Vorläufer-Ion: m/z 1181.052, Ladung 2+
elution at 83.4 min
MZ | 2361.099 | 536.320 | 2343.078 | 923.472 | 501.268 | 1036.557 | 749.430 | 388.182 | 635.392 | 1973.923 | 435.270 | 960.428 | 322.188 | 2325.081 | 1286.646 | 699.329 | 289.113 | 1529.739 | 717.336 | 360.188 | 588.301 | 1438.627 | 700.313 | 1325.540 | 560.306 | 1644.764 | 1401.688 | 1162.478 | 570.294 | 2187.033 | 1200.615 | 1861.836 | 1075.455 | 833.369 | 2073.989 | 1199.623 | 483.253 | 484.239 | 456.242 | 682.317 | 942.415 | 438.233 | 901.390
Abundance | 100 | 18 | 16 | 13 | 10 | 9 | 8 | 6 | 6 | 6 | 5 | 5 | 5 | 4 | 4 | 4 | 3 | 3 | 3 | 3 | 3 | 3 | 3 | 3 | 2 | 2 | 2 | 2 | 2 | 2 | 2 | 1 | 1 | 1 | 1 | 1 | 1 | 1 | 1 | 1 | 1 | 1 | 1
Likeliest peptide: SSNVLSEDQDSYLC(+71.04)NVTLFR
Est. probability: 99%
Modified residues: propionamide on C14
Elemental formula: C100H157N27O37S
Monoisotopic mass: 2360.0954 Da
Explained intensity: 89%
Bond coverage: 17 of 19
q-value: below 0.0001
Source protein: V-type proton ATPase subunit C 1 (ATP6V1C1, P21283)
Observed mass: 2360.089 Da
Ions assigned: 289.11 = b3; 322.19 = y2; 360.19 = a4; 388.18 = b4; 435.27 = y3; 483.25 = b5-18; 484.24 = b5-17; 501.27 = b5; 536.32 = y4; 560.31 = a6; 570.29 = b6-18; 588.30 = b6; 635.39 = y5; 699.33 = b7-18; 700.31 = b7-17; 717.34 = b7; 749.43 = y6; 923.47 = y7; 942.42 = b9-18; 960.43 = b9; 1036.56 = y8; 1075.46 = b10; 1162.48 = b11; 1199.62 = y9; 1286.65 = y10; 1325.54 = b12; 1401.69 = y11; 1438.63 = b13; 1529.74 = y12; 1644.76 = y13; 1973.92 = y16; 2187.03 = b19; 2361.10 = precursor

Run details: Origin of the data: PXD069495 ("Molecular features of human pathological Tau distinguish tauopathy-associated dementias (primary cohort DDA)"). The sample originates from Homo sapiens. Protein digestion was performed with trypsin. MS instrument: timsTOF Pro.